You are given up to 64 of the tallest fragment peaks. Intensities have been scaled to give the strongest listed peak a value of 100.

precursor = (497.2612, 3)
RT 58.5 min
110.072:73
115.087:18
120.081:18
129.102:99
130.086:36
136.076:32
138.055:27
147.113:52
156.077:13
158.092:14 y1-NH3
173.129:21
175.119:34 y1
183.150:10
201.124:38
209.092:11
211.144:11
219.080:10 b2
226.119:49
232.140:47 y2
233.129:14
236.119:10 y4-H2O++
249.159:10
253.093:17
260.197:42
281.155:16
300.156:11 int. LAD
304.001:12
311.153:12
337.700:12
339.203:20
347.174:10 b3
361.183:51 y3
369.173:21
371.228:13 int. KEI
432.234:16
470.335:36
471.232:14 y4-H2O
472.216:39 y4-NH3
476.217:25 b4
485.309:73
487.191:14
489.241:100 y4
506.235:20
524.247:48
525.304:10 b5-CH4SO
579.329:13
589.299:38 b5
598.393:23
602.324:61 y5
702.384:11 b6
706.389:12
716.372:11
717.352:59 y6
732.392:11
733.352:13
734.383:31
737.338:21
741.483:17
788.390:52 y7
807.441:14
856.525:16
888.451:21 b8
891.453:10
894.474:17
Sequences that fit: {"AM[Oxidation]KEILADIQEGR": "near certain"}
Modifications: oxidation on M2; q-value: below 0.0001; Protein: Ketol-acid reductoisomerase (NADP(+)) (ilvC, A0AAI8MPY0)

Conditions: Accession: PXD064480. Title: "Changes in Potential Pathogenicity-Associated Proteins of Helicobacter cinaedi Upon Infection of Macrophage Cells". The material is from Helicobacter cinaedi CCUG 18818 = ATCC BAA-847. Experimental condition: strain: ATCC BAA-847. Protein cleavage by trypsin. The mass spectrometer was Q Exactive HF.